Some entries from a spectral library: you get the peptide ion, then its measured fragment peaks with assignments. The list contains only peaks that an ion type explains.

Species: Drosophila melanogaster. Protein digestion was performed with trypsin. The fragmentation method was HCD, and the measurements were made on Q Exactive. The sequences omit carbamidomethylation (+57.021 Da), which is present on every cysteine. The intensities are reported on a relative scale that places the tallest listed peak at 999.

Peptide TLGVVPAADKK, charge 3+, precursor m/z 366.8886
129.1025,817 <y1-H2O>|130.0866,66 <y1-NH3>|147.1127,100 <y1>|187.1444,999 <a2>|215.1392,179 <b2>|240.1346,94 <PAA internal>
257.1964,52 <y2-H2O>|270.1816,34 <LGV internal>|272.1594,166 <b3>|275.2086,207 <y2>|315.1821,92 <y6^2+>|343.2338,45 <a4>
355.1606,270 <PAAD internal>|371.2292,40 <b4>|386.2064,50 <AADK internal>|390.2343,63 <y3>|461.2707,93 <y4>|483.2569,91 <PAADK internal>
532.3094,125 <y5>|629.3619,274 <y6>
Assignment confidence: 99%